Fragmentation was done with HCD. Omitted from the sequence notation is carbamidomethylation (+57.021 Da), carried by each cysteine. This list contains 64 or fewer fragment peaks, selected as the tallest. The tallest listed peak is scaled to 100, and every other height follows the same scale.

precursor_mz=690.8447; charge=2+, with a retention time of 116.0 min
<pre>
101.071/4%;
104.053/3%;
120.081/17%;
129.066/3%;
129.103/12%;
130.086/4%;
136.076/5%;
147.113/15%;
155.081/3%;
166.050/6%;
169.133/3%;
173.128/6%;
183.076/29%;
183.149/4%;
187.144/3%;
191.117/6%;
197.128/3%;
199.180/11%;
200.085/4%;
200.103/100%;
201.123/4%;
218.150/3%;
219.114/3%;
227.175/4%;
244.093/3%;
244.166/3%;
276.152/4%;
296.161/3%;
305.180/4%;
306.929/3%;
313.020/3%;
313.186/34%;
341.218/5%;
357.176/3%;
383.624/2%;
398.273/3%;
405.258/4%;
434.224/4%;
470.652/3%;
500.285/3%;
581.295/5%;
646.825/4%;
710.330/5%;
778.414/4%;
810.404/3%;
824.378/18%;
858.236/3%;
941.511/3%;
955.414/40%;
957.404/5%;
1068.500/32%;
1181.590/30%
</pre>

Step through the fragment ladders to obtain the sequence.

For precursor m/z 690.8447 and charge 2+: neutral mass 1379.675 Da.

y series | from C-terminus | start H2O + H+ (19.018):
y1 147.113: +128.095 = K
y2 218.150: +71.037 = A
y3 305.180: +87.030 = S
y4 434.224: +129.044 = E
y5 581.295: +147.071 = F
y6 710.330: +129.035 = E
y7 824.378: +114.048 = N
y8 955.414: +131.036 = M
y9 1068.500: +113.086 = L/I
y10 1181.590: +113.090 = L/I
Last y -> MH+ (whole peptide): 199.09 = a gap consistent with A + Q

b series from the N-terminal end, starting value H+ (1.007):
b2 200.103: +199.096 = a gap consistent with A + Q
b3 313.186: +113.083 = L/I

Combined: <199.096>LLMNEFESAK. These steps give only the mass of each gap. Read L as L or I.

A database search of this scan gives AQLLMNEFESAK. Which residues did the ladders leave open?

The gap of 199.096 is AQ, calculated 199.096.
Calculated mass 1379.676 Da; observed 1379.675 Da.

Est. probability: 0.99
Interpreted peaks:
101.07	imm. Q
104.05	imm. M
120.08	imm. F
129.10	y1-H2O+
130.09	y1-NH3+
147.11	y1+
183.08	b2-NH3+
199.18	int(LL-CO)
200.10	b2+
201.12	y2-NH3+
218.15	y2+
227.18	int(LL)
244.09	int(NE)
296.16	b3-NH3+
305.18	y3+
313.19	b3+
434.22	y4+
581.30	y5+
710.33	y6+
824.38	y7+
955.41	y8+
1068.50	y9+
1181.59	y10+